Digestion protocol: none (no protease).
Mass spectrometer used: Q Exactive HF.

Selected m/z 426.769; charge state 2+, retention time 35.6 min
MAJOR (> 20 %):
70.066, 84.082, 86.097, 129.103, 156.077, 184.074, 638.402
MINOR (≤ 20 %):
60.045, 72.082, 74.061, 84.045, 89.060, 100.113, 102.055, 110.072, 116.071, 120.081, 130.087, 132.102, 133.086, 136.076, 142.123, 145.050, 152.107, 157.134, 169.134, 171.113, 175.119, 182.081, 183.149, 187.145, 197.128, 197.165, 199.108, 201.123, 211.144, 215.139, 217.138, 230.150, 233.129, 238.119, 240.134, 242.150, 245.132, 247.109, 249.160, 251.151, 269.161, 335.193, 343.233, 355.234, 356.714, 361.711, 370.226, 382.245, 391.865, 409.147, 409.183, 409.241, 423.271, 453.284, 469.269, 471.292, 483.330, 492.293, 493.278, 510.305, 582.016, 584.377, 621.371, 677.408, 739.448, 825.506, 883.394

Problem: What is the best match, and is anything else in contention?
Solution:
1. LTKQLLH, good

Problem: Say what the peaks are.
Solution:
- imm(T), 74.061
- imm(Q-17), 84.045
- imm(K-17), 84.082
- imm(L/I), 86.097
- imm(H), 110.072
- y(1), 156.077
- a(2), 187.145
- b(2)-18, 197.128
- b(2), 215.139
- internal TK, 230.150
- internal QL, 242.150
- y(2)-18, 251.151
- y(2), 269.161
- b(3), 343.233
- internal QLL, 355.234
- y(6)-17^2, 361.711
- y(6)^2, 370.226
- y(3), 382.245
- b(4)-18, 453.284
- b(4), 471.292
- internal KQLL, 483.330
- y(4)-18, 492.293
- y(4)-17, 493.278
- y(4), 510.305
- b(5), 584.377
- y(5)-17, 621.371
- y(5), 638.402
- y(6), 739.448

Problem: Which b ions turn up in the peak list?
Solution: b2, b3, b4 and b5.